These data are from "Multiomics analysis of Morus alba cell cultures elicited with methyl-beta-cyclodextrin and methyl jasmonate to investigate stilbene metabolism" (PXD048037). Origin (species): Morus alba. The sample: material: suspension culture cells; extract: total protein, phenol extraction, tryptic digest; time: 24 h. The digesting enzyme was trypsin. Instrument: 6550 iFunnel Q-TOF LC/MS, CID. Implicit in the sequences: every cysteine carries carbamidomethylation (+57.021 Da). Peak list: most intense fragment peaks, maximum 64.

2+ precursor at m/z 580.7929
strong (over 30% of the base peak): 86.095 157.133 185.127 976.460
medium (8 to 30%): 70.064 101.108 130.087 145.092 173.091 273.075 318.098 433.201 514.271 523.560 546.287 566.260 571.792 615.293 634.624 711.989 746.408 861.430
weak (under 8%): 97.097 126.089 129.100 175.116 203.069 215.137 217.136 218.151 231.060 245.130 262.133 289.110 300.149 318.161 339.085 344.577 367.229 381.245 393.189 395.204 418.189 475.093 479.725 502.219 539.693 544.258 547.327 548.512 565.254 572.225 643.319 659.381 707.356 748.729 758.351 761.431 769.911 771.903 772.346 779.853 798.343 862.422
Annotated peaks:
y1	175.116
y3	433.201
y4	546.287
y5	659.381
y6	746.408
y7	861.430
y8	976.460
b2	185.127
b5	502.219
b6	615.293
y8-H2O^2	479.725
a2	157.133
prec-H2O^2	571.792
int DD	231.060
immonium L/I	86.095
Proposed peptide: AIDDSILEER, probability 99%
Bond coverage: 7 of 9
Precursor neutral mass: 1159.571 Da
Order taken from the database: A1-I2